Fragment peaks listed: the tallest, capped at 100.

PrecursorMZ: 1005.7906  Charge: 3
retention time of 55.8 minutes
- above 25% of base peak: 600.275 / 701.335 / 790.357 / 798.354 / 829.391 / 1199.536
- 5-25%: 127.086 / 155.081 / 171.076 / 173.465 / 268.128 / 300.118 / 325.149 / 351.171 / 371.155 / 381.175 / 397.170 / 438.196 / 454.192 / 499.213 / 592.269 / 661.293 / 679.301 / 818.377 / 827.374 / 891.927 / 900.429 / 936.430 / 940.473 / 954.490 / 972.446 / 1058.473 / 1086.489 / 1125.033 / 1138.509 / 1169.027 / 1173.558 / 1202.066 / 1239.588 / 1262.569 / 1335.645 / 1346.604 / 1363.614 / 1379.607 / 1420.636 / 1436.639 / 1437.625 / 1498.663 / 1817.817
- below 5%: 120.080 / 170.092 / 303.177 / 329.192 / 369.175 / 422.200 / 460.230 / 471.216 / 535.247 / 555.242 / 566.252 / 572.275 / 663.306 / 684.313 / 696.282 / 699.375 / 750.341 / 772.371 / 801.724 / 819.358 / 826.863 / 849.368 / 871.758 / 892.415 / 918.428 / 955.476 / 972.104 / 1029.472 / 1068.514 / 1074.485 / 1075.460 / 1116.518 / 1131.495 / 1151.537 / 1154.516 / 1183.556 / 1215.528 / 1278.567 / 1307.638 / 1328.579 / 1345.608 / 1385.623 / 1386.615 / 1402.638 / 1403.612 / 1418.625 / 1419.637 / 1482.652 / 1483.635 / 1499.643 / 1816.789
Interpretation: GPP(ox)GPP(ox)GSPGPQGFTGPP(ox)GEP(ox)GEAGAP(ox)GAMGPR (likely)
Observed mass: 3014.350 Da
Matched peaks: imm F = 120.080, a2+ = 127.086, b2+ = 155.081, internal-P(ox)G = 171.076, b3+ = 268.128, internal-P(ox)GE = 300.118, b4+ = 325.149, y3+ = 329.192, y7++ = 351.171, internal-TGPP(ox) = 369.175, internal-P(ox)GEA = 371.155, internal-P(ox)GPP(ox) = 381.175, internal-PP(ox)GE = 397.170, b5+ = 422.200, internal-P(ox)GPP(ox)G = 438.196, y4+ = 460.230, internal-P(ox)GEAGA = 499.213, b6+ = 535.247, b7+ = 592.269, y13++ = 600.275, b8-H2O+ = 661.293, b8+ = 679.301, y7-NH3+ = 684.313, y7+ = 701.335, y8+ = 772.371, y17++ = 798.354, y18++ = 826.863, y9+ = 829.391, y10+ = 900.429, y11+ = 1029.472, b12+ = 1058.473, y12+ = 1086.489, y25++ = 1169.027, y13+ = 1199.536, b14+ = 1262.569, y14+ = 1328.579, b15-H2O+ = 1345.608, b15-NH3+ = 1346.604, b15+ = 1363.614, b16-H2O+ = 1402.638, b16-NH3+ = 1403.612, b16+ = 1420.636, y16+ = 1498.663, b20+ = 1816.789

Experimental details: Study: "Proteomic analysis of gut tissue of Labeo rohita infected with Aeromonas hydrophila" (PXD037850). The origin of the sample is Labeo rohita. Sample conditions: material: intestine tissue; treatment: vehicle (PBS injection); time: 48 hours post infection. The proteins underwent trypsin digestion. Instrument: Orbitrap Fusion; fragmentation: HCD.